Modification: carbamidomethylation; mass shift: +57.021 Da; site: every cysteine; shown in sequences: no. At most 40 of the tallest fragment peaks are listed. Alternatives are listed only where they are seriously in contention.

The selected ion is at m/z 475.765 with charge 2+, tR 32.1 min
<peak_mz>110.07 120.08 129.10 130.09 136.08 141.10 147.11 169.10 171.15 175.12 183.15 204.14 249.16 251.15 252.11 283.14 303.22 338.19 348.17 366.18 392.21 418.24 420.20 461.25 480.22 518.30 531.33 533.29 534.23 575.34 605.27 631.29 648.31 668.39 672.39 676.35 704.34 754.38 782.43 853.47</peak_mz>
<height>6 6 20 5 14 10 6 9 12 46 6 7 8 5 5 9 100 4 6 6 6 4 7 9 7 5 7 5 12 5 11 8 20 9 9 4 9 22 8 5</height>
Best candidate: PANHLDKR
Posterior probability: 99%
Calculated monoisotopic mass: 949.5094 Da; Cleavages seen: 7 of 7; From protein: DNA replication ATP-dependent helicase/nuclease DNA2 (DNA2, P51530); Protein positions: 345-352; Protein's organism: Homo sapiens; Precursor neutral mass: 949.515 Da
Ion assignments: 303.22 y2, 175.12 y1, 648.31 b6, 141.10 a2, 668.39 y5, 169.10 b2, 283.14 b3, 782.43 y6, 631.29 b6-NH3, 531.33 y4, 480.22 int NHLD, 420.20 b4, 392.21 a4, 366.18 int HLD, 110.07 imm. H, 252.11 int NH, 533.29 b5, 853.47 y7, 251.15 int HL, 418.24 y3

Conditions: Sample from Homo sapiens. Spectra were acquired by HCD fragmentation.